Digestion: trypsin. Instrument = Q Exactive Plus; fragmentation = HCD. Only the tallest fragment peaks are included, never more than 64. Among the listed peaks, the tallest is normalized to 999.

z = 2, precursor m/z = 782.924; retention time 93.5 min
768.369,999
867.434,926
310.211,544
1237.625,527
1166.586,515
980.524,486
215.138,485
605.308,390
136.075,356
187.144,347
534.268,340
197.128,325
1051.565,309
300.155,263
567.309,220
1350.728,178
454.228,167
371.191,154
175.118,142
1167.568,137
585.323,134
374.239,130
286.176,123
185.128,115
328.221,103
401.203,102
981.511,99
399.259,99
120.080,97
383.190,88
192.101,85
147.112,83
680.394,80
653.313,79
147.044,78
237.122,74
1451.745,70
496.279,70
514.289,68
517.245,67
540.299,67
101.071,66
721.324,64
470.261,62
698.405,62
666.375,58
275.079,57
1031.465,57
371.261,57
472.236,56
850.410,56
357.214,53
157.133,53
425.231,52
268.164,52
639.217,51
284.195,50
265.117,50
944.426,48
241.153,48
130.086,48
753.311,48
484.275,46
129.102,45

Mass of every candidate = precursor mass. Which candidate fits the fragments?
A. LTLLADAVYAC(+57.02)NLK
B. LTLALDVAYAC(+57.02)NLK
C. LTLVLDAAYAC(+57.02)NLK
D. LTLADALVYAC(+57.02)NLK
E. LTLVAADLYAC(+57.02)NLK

Option D, LTLADALVYAC(+57.02)NLK.

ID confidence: very strong
Identified fragments: y6 at 768.369 | y7 at 867.434 | b3-H2O at 310.211 | y11 at 1237.625 | y10 at 1166.586 | y8 at 980.524 | b2 at 215.138 | y5 at 605.308 | imm Y at 136.075 | a2 at 187.144 | y4 at 534.268 | b2-H2O at 197.128 | y9 at 1051.565 | LAD internal at 300.155 | b6-H2O at 567.309 | LADA internal at 371.191 | b6 at 585.323 | y3 at 374.239 | TLA internal at 286.176 | LA internal at 185.128 | b3 at 328.221 | TLAD internal at 401.203 | b4 at 399.259 | y1 at 147.112 | b7-H2O at 680.394 | y13 at 1451.745 | b5-H2O at 496.279 | b5 at 514.289 | y4-NH3 at 517.245 | b7 at 698.405 | C(+57.02)N internal at 275.079 | a4 at 371.261 | y7-NH3 at 850.410 | y3-NH3 at 357.214 | LA-CO internal at 157.133 | TLA-H2O internal at 268.164 | ALV internal at 284.195 | y1-NH3 at 130.086 | y1-H2O at 129.102